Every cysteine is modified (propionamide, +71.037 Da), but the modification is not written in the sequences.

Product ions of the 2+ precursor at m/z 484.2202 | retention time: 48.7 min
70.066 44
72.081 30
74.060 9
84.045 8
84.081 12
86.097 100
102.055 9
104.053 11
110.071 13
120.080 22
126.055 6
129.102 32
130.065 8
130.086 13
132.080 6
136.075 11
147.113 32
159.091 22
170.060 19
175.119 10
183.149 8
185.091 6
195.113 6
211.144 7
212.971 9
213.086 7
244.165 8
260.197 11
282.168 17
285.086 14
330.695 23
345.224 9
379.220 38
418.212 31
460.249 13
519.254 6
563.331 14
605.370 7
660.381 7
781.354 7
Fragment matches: 70.066 (imm P) | 129.102 (y1-H2O) | 147.113 (y1) | 418.212 (y3) | 159.091 (imm W) | 120.080 (imm F) | 130.086 (y1-NH3) | 84.081 (imm K-NH3) | 74.060 (imm T) | 781.354 (y6) | 519.254 (y4)
Proposed peptide: WDFTPCK
Estimated confidence: secure, 98%
Close rivals: none in contention
PTMs: only the fixed ones | Formula: C45H62N10O12S | Monoisotopic mass: 966.4269 Da | Precursor error: -1.1 ppm | Bond coverage: 4 of 6 | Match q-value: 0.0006 | Measured neutral mass: 966.426 Da

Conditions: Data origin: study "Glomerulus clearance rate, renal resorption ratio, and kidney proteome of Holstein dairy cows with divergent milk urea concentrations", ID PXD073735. The sample analysed here came from Bos taurus. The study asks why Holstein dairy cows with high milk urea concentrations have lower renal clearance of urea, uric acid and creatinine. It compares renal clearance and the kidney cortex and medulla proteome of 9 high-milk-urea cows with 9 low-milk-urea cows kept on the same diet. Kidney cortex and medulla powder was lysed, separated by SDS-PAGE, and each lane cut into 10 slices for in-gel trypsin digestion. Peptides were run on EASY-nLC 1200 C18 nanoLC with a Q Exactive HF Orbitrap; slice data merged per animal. Recorded for this sample: strain: German Holstein; material: kidney cortex and medulla; medium: total mixed ration, 15% crude protein. enzyme=trypsin. Spectrometer: Q Exactive HF.